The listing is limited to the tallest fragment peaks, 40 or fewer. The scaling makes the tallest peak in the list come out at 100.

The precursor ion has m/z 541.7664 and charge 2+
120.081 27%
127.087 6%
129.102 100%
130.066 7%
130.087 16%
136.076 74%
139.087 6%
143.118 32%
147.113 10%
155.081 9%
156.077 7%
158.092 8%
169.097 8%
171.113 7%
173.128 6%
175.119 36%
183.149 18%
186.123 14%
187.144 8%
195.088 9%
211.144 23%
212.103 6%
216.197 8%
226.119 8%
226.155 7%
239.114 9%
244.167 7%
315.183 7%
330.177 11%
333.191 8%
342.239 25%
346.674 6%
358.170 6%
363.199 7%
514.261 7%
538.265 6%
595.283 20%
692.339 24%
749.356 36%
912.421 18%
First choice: GIYGPGYAER, probability 0.99
Elemental formula: C49H71N13O15
Error: -0.9 ppm
Intensity explained: 45%
Backbone bonds with an ion: 6 of 9
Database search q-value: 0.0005
What each peak is:
175.119	y1+ +R
538.265	y4+ +YAE
595.283	y5+ +G
692.339	y6+ +P
346.674	y6++
749.356	y7+ +G
912.421	y8+ +Y
171.113	b2+ +GI
158.092	y1-NH3+
358.170	y3-NH3+
143.118	a2+
127.087	internal GP-CO
155.081	internal GP
212.103	internal GPG
136.076	immonium Y

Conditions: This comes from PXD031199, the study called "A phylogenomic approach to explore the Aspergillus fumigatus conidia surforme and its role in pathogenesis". The sample: material: conidial surface peptides (trypsin shaving); medium: potato dextrose agar. Enzymatic digestion was performed using trypsin. Mass spectrometer used: Q Exactive HF.